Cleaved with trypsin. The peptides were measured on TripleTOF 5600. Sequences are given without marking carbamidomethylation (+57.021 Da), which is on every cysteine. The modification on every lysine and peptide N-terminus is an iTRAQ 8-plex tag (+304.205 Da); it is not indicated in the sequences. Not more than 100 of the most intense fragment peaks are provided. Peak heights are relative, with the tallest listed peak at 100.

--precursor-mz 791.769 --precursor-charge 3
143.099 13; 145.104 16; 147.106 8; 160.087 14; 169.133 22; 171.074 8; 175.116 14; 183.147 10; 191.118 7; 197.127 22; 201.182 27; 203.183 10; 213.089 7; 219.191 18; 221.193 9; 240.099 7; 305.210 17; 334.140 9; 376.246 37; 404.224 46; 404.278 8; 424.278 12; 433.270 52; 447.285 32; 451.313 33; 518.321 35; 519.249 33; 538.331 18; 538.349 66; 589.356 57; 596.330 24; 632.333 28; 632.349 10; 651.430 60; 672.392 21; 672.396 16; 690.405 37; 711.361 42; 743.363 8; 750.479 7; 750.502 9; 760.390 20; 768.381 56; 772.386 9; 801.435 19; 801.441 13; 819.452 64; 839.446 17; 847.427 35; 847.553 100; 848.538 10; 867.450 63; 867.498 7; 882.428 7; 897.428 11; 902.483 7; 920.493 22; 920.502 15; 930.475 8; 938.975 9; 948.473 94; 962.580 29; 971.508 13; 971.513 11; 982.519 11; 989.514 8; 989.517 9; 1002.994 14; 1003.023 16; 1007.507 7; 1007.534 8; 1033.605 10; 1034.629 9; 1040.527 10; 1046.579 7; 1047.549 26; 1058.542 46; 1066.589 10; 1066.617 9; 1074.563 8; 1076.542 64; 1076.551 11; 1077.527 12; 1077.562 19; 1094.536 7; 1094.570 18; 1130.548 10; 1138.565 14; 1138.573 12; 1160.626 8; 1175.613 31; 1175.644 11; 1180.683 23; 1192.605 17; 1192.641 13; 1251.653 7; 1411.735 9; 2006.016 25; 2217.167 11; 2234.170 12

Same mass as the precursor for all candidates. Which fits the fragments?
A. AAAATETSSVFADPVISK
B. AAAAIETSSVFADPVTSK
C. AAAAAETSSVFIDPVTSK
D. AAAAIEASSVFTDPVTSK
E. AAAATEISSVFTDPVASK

Select A (AAAATETSSVFADPVISK).

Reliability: 0.99
Fragment ions: intact tag at 305.21, FAD internal at 334.14, b1 at 376.25, y5(2+) at 424.28, b2 at 447.29, y1 at 451.31, b3 at 518.32, y2 at 538.35, b4 at 589.36, y3 at 651.43, b5-18 at 672.40, b5 at 690.41, y4 at 750.50, b6-18 at 801.44, b6 at 819.45, y5 at 847.55, b7-18 at 902.48, b7 at 920.50, y6 at 962.58, b8-18 at 989.52, b8 at 1007.53, y7 at 1033.61, b9-18 at 1076.55, b9 at 1094.57, b10-18 at 1175.61, y8 at 1180.68, b12 at 1411.74